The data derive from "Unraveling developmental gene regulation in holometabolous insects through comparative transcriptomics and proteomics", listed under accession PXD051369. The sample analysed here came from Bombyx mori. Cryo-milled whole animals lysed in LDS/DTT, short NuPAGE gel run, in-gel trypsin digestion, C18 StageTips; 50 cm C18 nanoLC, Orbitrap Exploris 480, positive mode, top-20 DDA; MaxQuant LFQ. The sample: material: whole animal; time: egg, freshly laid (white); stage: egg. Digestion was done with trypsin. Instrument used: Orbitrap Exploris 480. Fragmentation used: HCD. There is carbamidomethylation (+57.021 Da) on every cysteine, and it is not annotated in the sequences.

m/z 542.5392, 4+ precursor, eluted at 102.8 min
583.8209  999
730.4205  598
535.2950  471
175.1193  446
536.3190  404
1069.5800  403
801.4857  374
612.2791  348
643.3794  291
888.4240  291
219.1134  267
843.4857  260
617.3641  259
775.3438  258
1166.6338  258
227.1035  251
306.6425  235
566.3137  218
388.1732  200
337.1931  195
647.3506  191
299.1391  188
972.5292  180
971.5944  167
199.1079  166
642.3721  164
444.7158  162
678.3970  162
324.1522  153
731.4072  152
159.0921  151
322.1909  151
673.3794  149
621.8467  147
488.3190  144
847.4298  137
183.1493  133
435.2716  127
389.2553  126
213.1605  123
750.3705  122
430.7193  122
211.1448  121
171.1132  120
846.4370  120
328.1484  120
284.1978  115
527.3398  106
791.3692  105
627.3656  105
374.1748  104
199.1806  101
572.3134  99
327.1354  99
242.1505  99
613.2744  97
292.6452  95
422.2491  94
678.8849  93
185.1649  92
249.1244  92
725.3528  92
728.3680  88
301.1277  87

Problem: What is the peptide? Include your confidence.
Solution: LPETFHYLPPEIGHFITR (very high, 99%)

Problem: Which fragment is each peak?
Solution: 175.1193 (y1) | 183.1493 (a2) | 211.1448 (b2) | 328.1484 (int(PET)) | 337.1931 (y5++) | 389.2553 (y3) | 422.2491 (y7++) | 444.7158 (b7++) | 535.2950 (y9++) | 536.3190 (y4) | 583.8209 (y10++) | 612.2791 (int(PETFH)) | 673.3794 (y5) | 775.3438 (int(PETFHY)) | 843.4857 (y7) | 888.4240 (b7) | 972.5292 (y8) | 1069.5800 (y9) | 1166.6338 (y10)
Further peaks fit a co-eluting peptide: LGLALETVLR (2+), giving 171.1132 (b2) | 284.1978 (b3) | 488.3190 (y4) | 617.3641 (y5) | 801.4857 (y7) | 971.5944 (y9)